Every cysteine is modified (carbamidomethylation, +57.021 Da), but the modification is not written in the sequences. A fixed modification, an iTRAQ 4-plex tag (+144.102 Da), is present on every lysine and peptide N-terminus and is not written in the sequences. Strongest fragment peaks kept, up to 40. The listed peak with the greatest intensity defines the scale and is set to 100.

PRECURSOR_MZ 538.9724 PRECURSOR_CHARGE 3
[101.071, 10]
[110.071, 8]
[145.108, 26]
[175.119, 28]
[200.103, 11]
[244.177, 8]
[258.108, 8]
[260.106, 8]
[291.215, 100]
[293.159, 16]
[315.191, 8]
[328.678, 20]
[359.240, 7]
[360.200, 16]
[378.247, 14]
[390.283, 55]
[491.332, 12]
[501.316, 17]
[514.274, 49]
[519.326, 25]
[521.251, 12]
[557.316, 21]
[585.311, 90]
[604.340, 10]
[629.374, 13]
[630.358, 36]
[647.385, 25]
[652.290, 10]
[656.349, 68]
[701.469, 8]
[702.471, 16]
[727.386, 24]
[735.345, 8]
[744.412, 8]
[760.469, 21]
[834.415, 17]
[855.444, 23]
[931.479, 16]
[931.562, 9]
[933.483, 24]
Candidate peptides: {"ASGPGAAAQIQEVK": "very high, 99%"}
Modifications: only the fixed ones | Explained intensity: 71% | Source protein: Band 3 anion transport protein (Slc4a1, P04919) | Residues: 762-775 | Observed mass: 1613.895 Da | Order taken from the database: A1-G3, P4-G5
Peak identities:
[101.071, 10] <immonium Q>
[110.071, 8] <?>
[145.108, 26] <whole tag>
[175.119, 28] <?>
[200.103, 11] <internal AQ>
[244.177, 8] <?>
[258.108, 8] <internal QE>
[260.106, 8] <?>
[291.215, 100] <y1>
[293.159, 16] <?>
[315.191, 8] <y4-H2O++>
[328.678, 20] <?>
[359.240, 7] <?>
[360.200, 16] <b3>
[378.247, 14] <?>
[390.283, 55] <y2>
[491.332, 12] <?>
[501.316, 17] <y3-H2O>
[514.274, 49] <b5>
[519.326, 25] <y3>
[521.251, 12] <?>
[557.316, 21] <a6>
[585.311, 90] <b6>
[604.340, 10] <?>
[629.374, 13] <y4-H2O>
[630.358, 36] <y4-NH3>
[647.385, 25] <y4>
[652.290, 10] <?>
[656.349, 68] <b7>
[701.469, 8] <?>
[702.471, 16] <?>
[727.386, 24] <b8>
[735.345, 8] <?>
[744.412, 8] <?>
[760.469, 21] <y5>
[834.415, 17] <?>
[855.444, 23] <b9>
[931.479, 16] <?>
[931.562, 9] <?>
[933.483, 24] <?>

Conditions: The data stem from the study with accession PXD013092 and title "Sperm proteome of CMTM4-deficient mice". Origin (species): Mus musculus. The sample: material: sperm; itraq mix: Cmtm4 knockout and wild type. The digesting enzyme was trypsin. MS/MS acquired on Q Exactive.